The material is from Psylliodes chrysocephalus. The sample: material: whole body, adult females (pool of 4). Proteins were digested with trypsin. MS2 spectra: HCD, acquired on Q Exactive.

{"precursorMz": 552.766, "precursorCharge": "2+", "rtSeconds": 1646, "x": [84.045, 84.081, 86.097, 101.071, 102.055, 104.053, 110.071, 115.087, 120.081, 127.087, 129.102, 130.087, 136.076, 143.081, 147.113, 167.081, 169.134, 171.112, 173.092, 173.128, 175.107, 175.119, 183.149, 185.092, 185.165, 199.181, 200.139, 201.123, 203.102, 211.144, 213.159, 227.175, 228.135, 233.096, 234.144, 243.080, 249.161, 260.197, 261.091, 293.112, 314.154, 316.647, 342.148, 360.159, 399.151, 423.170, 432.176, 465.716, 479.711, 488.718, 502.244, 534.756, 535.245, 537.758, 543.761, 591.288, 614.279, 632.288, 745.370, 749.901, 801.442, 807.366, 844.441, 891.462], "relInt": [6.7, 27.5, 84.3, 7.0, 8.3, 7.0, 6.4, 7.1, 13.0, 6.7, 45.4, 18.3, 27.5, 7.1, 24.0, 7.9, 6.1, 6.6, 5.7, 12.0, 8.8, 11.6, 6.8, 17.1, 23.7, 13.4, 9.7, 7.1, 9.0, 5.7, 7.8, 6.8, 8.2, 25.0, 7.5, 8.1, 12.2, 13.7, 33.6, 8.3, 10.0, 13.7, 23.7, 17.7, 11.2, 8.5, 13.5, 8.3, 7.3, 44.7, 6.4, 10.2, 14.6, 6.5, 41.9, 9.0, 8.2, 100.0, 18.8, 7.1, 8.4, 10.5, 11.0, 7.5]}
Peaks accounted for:
84.045,Imm-E-18
84.081,Imm-K-17
86.097,Imm-L/I
102.055,a_1
104.053,Imm-M
129.102,y_1-18
130.087,y_1-17
147.113,y_1
183.149,int(LP-28)
185.165,int(VL-28)
211.144,int(LP)
213.159,int(VL)
233.096,a_2
234.144,y_2
243.080,b_2-18
261.091,b_2
316.647,y_6^2
342.148,b_3-18
360.159,b_3
399.151,int(PGED)
543.761,precursor-18^2
614.279,y_6-18
632.288,y_6
745.370,y_7
844.441,y_8
Shortlist:
* EMVLPGEDSK - 0.99
PTMs: none; Elemental formula: C46H77N11O18S; Calculated monoisotopic mass: 1103.5169 Da; Matched intensity: 59%; Organism: Psylliodes chrysocephalus